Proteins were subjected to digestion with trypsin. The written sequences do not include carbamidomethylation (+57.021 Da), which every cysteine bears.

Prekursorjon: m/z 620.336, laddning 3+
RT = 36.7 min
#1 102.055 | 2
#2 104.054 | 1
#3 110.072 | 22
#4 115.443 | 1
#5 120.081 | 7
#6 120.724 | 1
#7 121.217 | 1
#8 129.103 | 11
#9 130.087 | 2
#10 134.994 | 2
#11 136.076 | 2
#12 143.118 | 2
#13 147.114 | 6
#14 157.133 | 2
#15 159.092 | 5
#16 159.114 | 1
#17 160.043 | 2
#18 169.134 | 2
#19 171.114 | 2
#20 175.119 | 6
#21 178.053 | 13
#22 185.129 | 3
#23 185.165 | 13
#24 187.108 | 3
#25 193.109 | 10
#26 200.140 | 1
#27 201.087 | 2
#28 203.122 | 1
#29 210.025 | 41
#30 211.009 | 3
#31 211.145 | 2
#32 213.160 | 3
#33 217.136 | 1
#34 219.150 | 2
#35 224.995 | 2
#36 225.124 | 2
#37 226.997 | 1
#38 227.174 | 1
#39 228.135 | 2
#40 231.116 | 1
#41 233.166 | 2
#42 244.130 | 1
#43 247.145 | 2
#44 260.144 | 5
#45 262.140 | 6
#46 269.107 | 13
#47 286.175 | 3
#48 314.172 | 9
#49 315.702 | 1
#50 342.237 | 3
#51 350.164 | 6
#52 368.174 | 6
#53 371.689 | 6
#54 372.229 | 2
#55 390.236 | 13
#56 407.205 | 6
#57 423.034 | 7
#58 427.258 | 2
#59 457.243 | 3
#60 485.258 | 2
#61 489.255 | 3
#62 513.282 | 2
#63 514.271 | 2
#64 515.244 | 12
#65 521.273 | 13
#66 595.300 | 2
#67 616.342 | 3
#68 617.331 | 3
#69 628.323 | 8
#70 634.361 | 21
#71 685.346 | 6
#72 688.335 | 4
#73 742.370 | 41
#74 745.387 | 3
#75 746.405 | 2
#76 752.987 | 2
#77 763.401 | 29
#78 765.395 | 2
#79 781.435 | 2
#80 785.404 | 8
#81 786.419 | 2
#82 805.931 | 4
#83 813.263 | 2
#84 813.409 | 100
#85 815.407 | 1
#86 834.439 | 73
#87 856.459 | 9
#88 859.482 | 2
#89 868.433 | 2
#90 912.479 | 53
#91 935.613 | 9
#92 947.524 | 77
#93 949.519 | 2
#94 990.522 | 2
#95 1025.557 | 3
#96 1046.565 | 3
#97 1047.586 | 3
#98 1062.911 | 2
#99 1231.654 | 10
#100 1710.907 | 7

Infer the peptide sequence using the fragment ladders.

Converting the precursor at m/z 620.336 (3+) to neutral mass gives 1857.986 Da.

y fragments, read from the C-terminus, starting with one water and one proton (19.018):
y1 147.114: +128.096 = K
y2 262.140: +115.026 = D
y3 390.236: +128.096 = K
y4 521.273: +131.037 = M
y5 634.361: +113.088 = L/I
y6 763.401: +129.040 = E
y7 834.439: +71.038 = A
y8 947.524: +113.085 = L/I
y? 1231.654: +284.130 = possibly F + H (order not shown)
Beyond the last y ion, up to the whole peptide (MH+): 627.34 = a gap, not read here

Start at 1.007 (a proton) and follow the b series from the N-terminus:
b2 269.107: +268.100 = possibly H + M (order not shown)
b3 368.174: +99.067 = V
b4 515.244: +147.070 = F
b5 628.323: +113.079 = L/I
b6 685.346: +57.023 = G
b7 742.370: +57.024 = G
b8 813.409: +71.039 = A
b9 912.479: +99.070 = V
b10 1025.557: +113.078 = L/I

That gives (268.100 Da)VFLGGAVLAELMKDK; these steps do not settle the rest. L = Leu or Ile.

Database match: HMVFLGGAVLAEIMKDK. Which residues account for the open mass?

Gap 268.100 -> HM (268.099)
Whole peptide: calculated 1857.984 Da, measured 1857.986.

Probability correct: 0.99
Ion assignments: {"102.055": "imm(E)", "104.054": "imm(M)", "110.072": "imm(H)", "120.081": "imm(F)", "129.103": "y1-H2O+", "130.087": "y1-NH3+", "143.118": "int. LG-CO", "147.114": "y1+", "157.133": "int. LA-CO", "171.114": "int. LG", "185.129": "int. LA", "185.165": "int. VL-CO", "187.108": "y3-NH3++", "201.087": "int. AE", "203.122": "int. MV-CO", "213.160": "int. VL", "219.150": "int. VF-CO", "228.135": "int. LGG", "231.116": "int. MV", "244.130": "y2-H2O+", "247.145": "int. VF", "260.144": "int. MK", "262.140": "y2+", "269.107": "b2+", "314.172": "int. LAE", "350.164": "b3-H2O+", "368.174": "b3+", "371.689": "b7++", "372.229": "y3-H2O+", "390.236": "y3+", "407.205": "b8++", "427.258": "int. LAEI", "513.282": "b10++", "515.244": "b4+", "521.273": "y4+", "616.342": "y12++", "617.331": "y5-NH3+", "628.323": "b5+", "634.361": "y5+", "685.346": "b6+", "742.370": "b7+", "745.387": "y6-H2O+", "746.405": "y14++", "763.401": "y6+", "813.409": "b8+", "834.439": "y7+", "912.479": "b9+", "947.524": "y8+", "1025.557": "b10+", "1231.654": "y12+"}